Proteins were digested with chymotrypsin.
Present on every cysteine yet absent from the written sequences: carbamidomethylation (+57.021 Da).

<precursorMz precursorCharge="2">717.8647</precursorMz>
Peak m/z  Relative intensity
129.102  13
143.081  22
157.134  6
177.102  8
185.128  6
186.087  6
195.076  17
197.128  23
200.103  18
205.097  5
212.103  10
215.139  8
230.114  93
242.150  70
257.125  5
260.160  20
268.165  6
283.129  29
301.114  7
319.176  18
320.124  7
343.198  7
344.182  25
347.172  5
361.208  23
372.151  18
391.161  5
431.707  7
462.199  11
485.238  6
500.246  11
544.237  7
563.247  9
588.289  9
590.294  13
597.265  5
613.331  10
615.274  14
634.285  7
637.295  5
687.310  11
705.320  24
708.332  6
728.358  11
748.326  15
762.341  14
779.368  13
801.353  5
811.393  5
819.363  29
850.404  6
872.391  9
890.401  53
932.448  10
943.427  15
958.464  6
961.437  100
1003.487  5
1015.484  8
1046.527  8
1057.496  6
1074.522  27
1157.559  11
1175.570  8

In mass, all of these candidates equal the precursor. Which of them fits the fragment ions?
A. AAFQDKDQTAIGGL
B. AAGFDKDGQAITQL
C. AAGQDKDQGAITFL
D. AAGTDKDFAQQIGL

B. Matched b and y ions by option: 1 for A, 14 for B, 2 for C and 2 for D.

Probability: 99%
Marked peaks: 143.081 b2; 157.134 internal-AI-28; 177.102 internal-GF-28; 185.128 internal-AI; 186.087 internal-GQ; 197.128 internal-IT-18; 200.103 b3; 205.097 internal-GF; 212.103 internal-TQ-18; 215.139 internal-IT; 230.114 internal-TQ; 242.150 y2-18; 257.125 internal-GQA; 260.160 y2; 301.114 internal-DGQ; 319.176 a4; 320.124 internal-GFD; 343.198 y3-18; 344.182 y3-17; 347.172 b4; 361.208 y3; 372.151 internal-DGQA; 391.161 internal-AGFD; 462.199 b5; 588.289 b12^2; 590.294 b6; 687.310 b7-18; 705.320 b7; 762.341 b8; 872.391 b9-18; 890.401 b9; 943.427 b10-18; 961.437 b10; 1046.527 a11; 1057.496 b11-17; 1074.522 b11; 1157.559 b12-18; 1175.570 b12